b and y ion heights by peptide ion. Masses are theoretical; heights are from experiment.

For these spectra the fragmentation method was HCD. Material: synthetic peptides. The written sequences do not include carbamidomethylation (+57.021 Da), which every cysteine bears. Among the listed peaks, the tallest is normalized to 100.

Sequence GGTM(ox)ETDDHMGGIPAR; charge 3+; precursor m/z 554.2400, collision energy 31
115.05	10	b2
172.11	2	y3²⁺
175.12	61	y1
216.10	22	b3
246.16	3	y2
343.21	46	y3
351.19	3	y7²⁺
363.13	6	b4
419.72	10	y8²⁺
456.29	3	y4
477.23	37	y9²⁺
480.67	2	b9²⁺
492.18	3	b5
513.31	17	y5
534.75	8	y10²⁺
546.19	2	b10²⁺
570.34	100	y6
585.27	37	y11²⁺
593.22	1	b6
649.79	44	y12²⁺
701.38	64	y7
723.31	26	y13²⁺
838.44	4	y8
953.46	6	y9
960.34	1	b9
1068.49	1	y10
1169.54	1	y11

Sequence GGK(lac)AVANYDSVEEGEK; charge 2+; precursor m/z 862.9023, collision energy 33
147.11	14	y1
276.16	7	y2
315.17	100	b3
333.18	12	y3
386.20	46	b4
462.22	15	y4
485.27	10	b5
591.26	21	y5
690.33	8	y6
777.36	22	y7
892.39	25	y8
1055.45	18	y9
1169.50	32	y10
1240.53	62	y11
1339.60	28	y12
1410.64	19	y13
1449.65	6	b14

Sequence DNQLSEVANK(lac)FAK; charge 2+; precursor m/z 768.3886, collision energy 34
147.11	52	y1
218.15	16	y2
230.08	83	b2
358.14	100	b3
365.22	26	y3
425.25	19	y7²⁺
471.22	13	b4
565.33	18	y4
679.38	25	y5
750.41	26	y6
849.48	17	y7
1065.56	24	y9

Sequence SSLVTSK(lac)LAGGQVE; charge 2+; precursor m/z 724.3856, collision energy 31
148.06	77	y1
175.07	21	b2
247.13	92	y2
288.16	100	b3
375.19	13	y3
387.22	41	b4
432.21	4	y4
437.24	1	y8²⁺
444.76	4	b8²⁺
480.27	2	b9²⁺
489.23	35	y5
508.78	6	b10²⁺
531.28	5	y10²⁺
537.30	8	b11²⁺
560.27	27	y6
575.30	9	b6
637.35	10	y12²⁺
673.35	28	y7
775.42	23	b7
873.47	7	y8
888.50	20	b8
959.54	21	b9
960.50	7	y9
1016.56	16	b10
1061.55	4	y10
1073.58	9	b11
1160.62	4	y11
1201.64	8	b12
1300.71	5	b13

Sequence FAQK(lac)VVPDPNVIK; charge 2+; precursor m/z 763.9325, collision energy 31
147.11	9	y1
219.11	16	b2
260.20	11	y2
343.20	4	y6²⁺
347.17	22	b3
359.27	4	y3
391.72	1	y7²⁺
421.74	1	b7²⁺
473.31	3	y4
479.26	1	b8²⁺
547.29	32	b4
570.36	100	y5
646.36	21	b5
685.39	2	y6
782.44	72	y7
881.51	36	y8
957.50	1	b8
980.58	29	y9
1180.69	10	y10
1308.75	2	y11

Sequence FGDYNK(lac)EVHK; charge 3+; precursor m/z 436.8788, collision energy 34
147.11	100	y1
205.10	19	b2
284.17	62	y2
320.12	19	b3
383.24	23	y3
413.72	8	y6²⁺
495.26	11	y7²⁺
512.28	32	y4
581.28	6	y9²⁺
712.40	45	y5
826.44	53	y6
989.51	12	y7